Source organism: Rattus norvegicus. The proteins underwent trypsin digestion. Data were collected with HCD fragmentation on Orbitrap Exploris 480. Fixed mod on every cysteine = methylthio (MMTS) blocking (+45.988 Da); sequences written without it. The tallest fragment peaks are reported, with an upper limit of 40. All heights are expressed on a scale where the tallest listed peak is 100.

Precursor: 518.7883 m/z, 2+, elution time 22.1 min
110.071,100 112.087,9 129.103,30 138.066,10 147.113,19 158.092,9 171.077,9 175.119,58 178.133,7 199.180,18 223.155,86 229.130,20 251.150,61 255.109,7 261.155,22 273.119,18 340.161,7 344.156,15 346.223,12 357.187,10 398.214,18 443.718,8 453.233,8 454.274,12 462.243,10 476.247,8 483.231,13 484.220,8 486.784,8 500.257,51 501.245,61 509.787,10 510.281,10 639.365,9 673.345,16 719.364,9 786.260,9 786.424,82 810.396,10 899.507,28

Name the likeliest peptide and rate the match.
HILFQHGGK
Posterior probability: 0.99

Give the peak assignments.
y1 (147.113); y3 (261.155); y4 (398.214); y6 (673.345); y7 (786.424); y8 (899.507); b2 (251.150); b5 (639.365); y1-H2O (129.103); b3-H2O (346.223); a2 (223.155); prec-H2O++ (509.787); immonium H (110.071)

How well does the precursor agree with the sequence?
Against the calculated m/z of 518.7880, the error is +0.6 ppm.